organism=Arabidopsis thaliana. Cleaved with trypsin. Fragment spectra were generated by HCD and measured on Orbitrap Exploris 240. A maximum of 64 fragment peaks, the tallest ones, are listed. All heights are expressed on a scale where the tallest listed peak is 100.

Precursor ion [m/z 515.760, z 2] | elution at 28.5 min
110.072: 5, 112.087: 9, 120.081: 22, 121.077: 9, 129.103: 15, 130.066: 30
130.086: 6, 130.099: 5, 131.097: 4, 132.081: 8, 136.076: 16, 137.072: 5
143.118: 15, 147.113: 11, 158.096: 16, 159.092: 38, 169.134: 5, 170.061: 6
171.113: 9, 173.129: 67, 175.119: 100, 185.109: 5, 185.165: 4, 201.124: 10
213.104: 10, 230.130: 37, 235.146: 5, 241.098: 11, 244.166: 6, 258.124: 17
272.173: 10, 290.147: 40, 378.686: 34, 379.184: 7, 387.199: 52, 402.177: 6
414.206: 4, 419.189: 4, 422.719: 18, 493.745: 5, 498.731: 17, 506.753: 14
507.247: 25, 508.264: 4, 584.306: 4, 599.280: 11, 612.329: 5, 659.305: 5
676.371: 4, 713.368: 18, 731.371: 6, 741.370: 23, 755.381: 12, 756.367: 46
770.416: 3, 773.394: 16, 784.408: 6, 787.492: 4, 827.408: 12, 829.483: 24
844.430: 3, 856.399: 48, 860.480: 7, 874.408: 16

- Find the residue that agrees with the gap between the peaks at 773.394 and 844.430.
  The gap equals 71.036 and corresponds to alanine (A), which has a residue mass of 71.037.

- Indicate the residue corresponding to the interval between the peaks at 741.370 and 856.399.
  The distance between the peaks is 115.029, which fits the residue mass of aspartate (D), 115.027.

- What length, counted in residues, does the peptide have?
  The peptide is 8 residues long.

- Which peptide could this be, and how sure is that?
  WAPTREDR [0.95]

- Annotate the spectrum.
  175.119: y1
290.147: y2
419.189: y3
773.394: y6
387.199: y6^2
844.430: y7
422.719: y7^2
258.124: b2
612.329: b5
741.370: b6
856.399: b7
755.381: y6-H2O
756.367: y6-NH3
378.686: y6-NH3^2
827.408: y7-NH3
414.206: y7-NH3^2
230.130: a2
506.753: precursor-H2O^2
507.247: precursor-NH3^2
599.280: int PTRED
112.087: immonium R-NH3
159.092: immonium W

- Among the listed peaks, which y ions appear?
  y1, y2, y3, y6 and y7.